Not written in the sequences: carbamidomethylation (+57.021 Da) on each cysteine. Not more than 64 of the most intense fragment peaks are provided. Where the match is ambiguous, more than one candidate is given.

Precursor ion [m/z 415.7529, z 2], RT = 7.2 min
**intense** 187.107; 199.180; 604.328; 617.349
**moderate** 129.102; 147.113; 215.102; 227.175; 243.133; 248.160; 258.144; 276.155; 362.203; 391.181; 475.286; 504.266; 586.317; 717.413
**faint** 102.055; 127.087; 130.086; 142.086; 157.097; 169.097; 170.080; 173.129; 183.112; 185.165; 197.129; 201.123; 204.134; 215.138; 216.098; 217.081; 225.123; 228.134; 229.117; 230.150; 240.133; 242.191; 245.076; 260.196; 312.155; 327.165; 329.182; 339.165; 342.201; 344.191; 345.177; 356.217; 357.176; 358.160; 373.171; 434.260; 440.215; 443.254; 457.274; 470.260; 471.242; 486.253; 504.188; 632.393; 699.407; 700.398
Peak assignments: 147.113 is y(1) | 260.196 is y(2) | 475.286 is y(4) | 604.328 is y(5) | 717.413 is y(6) | 227.175 is b(2) | 356.217 is b(3) | 443.254 is b(4) | 129.102 is y(1)-H2O | 130.086 is y(1)-NH3 | 457.274 is y(4)-H2O | 586.317 is y(5)-H2O | 699.407 is y(6)-H2O | 199.180 is a(2) | 329.182 is internal-SQI | 102.055 is imm. E
Peptide: LLESQIK (60%); else IIEIQSK (20%); else LLESQLK (15%)
Observed mass: 829.491 Da

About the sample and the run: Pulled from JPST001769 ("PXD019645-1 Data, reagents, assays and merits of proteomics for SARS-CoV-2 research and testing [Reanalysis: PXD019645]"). The proteins underwent trypsin digestion. The instrument in this experiment was Orbitrap Fusion Lumos.